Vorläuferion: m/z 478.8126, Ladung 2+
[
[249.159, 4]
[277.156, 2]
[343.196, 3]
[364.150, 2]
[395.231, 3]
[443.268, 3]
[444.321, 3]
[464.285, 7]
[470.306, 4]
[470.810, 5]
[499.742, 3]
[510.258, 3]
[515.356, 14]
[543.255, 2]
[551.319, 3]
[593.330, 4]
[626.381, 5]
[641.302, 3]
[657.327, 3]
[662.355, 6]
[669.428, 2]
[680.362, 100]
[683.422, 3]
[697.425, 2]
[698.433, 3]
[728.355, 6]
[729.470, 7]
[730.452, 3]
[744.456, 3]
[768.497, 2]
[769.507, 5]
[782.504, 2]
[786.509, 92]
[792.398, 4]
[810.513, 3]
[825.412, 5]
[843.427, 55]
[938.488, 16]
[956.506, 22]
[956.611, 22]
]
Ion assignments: y4 = 444.321, y5 = 515.356, y7 = 786.509, b6 = 626.381, b7 = 697.425, b8 = 810.513, a7 = 669.428, precursor = 956.611, int. GK[hydroxyisobutyryl]A = 343.196
Putative peptide: GIGK[hydroxyisobutyryl]AIALK
Confidence: 85%
Modifications: hydroxyisobutyrylation on K4
Chemical formula: C44H81N11O12
Calculated monoisotopic mass: 955.6066 Da
Precursor error: +4.2 ppm
Share of listed intensity explained: 33%
Bond coverage: 6 of 8

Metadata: The specimen is from Mus musculus. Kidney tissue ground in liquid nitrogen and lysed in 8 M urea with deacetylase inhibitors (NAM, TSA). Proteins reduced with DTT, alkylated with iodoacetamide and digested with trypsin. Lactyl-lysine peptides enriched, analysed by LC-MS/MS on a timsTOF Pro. Recorded for this sample: material: kidney. enzyme=trypsin. Run on timsTOF Pro. Peaks come from MaxQuant's processed lists, in which most multiply charged fragments are given as 1+.